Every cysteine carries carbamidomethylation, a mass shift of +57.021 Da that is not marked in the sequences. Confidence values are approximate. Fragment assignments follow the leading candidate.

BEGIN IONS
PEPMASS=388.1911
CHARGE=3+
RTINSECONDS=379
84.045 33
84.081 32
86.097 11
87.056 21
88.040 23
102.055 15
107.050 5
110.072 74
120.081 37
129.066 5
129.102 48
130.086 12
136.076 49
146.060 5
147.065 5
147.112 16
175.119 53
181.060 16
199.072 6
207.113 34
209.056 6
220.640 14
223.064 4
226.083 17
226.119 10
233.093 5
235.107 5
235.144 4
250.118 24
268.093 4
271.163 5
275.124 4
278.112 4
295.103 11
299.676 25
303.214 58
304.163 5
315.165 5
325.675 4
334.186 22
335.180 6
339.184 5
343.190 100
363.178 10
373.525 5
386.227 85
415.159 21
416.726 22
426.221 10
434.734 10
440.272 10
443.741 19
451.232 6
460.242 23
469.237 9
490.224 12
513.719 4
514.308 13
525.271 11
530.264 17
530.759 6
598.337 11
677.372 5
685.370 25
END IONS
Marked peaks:
- imm(E-H2O), 84.045
- imm(K-NH3), 84.081
- imm(N), 87.056
- a1+, 102.055
- imm(H), 110.072
- imm(F), 120.081
- y1+, 175.119
- int SF-CO, 207.113
- y3++, 220.640
- b2-H2O+, 226.083
- int SF, 235.107
- y4++, 271.163
- y5++, 299.676
- y2+, 303.214
- y6-H2O++, 334.186
- y6++, 343.190
- y7++, 416.726
- y3+, 440.272
- y8-H2O++, 451.232
- y8++, 460.242
- y5+, 598.337
- y6+, 685.370
Match: ENSFSGTHKR, secure, 99%
PTMs: none | Monoisotopic mass: 1161.5527 Da | Bond coverage: 8 of 9 | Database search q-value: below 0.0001 | Source protein: RNA helicase (100119520, A0A7M7QJ42) | Residues: 555-564

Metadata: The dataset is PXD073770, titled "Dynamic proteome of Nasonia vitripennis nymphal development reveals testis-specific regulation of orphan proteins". Derived from Nasonia vitripennis. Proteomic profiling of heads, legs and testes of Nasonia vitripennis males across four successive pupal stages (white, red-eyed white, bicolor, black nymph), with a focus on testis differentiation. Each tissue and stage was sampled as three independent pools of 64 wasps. Proteins were digested with trypsin. These spectra were measured on Q Exactive HF.